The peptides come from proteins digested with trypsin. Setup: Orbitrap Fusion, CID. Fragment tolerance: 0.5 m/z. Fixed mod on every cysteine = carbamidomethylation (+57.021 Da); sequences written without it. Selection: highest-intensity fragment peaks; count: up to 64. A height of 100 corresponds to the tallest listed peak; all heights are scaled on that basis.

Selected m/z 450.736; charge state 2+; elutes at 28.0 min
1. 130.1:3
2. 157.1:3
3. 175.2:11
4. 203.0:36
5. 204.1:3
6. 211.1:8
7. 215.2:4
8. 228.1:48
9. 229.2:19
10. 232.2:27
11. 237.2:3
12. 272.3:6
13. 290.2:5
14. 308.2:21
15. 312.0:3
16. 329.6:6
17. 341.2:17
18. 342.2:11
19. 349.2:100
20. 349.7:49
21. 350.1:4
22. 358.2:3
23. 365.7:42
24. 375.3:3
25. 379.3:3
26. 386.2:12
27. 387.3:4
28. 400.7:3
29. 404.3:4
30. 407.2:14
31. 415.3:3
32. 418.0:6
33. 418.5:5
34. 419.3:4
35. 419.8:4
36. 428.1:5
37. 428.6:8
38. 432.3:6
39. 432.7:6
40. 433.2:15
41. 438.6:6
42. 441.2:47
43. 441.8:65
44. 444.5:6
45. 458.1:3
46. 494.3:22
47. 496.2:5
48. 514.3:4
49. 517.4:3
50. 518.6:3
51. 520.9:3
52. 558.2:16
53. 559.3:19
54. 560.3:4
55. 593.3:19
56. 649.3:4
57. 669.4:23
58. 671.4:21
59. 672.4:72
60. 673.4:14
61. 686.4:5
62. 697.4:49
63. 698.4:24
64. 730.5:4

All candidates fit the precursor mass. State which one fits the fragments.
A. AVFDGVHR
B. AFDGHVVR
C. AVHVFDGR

Candidate C: AVHVFDGR.

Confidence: 99%
Ion assignments: [(157.1, "y1-H2O"), (175.2, "y1"), (215.2, "y2-NH3"), (232.2, "y2"), (290.2, "b3-H2O"), (308.2, "b3"), (365.7, "y6²⁺"), (407.2, "b4"), (415.3, "y7²⁺"), (441.8, "prec-H2O²⁺"), (494.3, "y4"), (593.3, "y5"), (669.4, "b6")]